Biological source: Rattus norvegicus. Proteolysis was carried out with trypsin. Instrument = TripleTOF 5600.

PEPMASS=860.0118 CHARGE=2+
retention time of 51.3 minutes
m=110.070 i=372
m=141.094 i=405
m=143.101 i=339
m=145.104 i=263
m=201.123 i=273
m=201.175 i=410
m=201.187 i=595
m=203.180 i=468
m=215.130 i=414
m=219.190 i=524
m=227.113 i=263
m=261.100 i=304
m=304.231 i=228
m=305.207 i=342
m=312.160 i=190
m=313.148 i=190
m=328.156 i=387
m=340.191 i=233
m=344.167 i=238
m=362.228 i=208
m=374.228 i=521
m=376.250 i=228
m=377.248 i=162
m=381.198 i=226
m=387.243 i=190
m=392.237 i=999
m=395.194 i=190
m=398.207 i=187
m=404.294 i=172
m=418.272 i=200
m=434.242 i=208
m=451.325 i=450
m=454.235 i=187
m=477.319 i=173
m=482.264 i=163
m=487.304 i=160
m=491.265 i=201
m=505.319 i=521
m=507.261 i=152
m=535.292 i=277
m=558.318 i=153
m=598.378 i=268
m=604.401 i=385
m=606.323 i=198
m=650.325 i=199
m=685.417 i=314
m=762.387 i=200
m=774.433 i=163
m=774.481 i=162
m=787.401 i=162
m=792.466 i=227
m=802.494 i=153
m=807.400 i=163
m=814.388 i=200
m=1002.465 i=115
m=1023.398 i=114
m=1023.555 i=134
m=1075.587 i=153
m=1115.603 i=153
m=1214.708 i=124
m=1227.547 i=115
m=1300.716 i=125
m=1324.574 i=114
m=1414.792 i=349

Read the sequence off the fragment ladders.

The precursor ion at m/z 860.0118 carries charge 2+, so its neutral mass is 1718.009 Da.

Take water plus a proton (19.018) as the start and read the y series from the C-terminus:
y1 451.325: +432.307 = K(+304.21)
y2 598.378: +147.053 = F
y3 685.417: +87.039 = S
y? 1115.603: +430.186 = an unread stretch
Subtract the last y ion from the whole peptide (MH+): 603.41 = an unread stretch

From a start of one proton (1.007), the b ions read from the N-terminal end:
b1 392.237: +391.230 = S with the terminal +304.21
b2 505.319: +113.082 = L/I
b3 604.401: +99.082 = V
b5 792.466: +188.065 = a gap, perhaps G + M, or S + T

Given the precursor mass, the b ion at 792.466 and the y ion at 685.417 break bonds that are 242.14 apart: a gap, perhaps E + L/I

Combined: (itraq8)-SLV[188.065][242.14]SFK(itraq8). These steps give only the mass of each gap. I and L are not distinguished.

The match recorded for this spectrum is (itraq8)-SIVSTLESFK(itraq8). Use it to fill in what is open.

188.065 = ST (calculated 188.080)
242.14 = LE (calculated 242.127)
Total: 1718.008 Da calculated, 1718.009 Da from the precursor.

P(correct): 0.99
Identified fragments: b1 at 392.237 | y1 at 451.325 | b2 at 505.319 | y7++ at 558.318 | y2 at 598.378 | b3 at 604.401 | y3 at 685.417 | b5-H2O at 774.481 | b5 at 792.466 | y7 at 1115.603 | y8 at 1214.708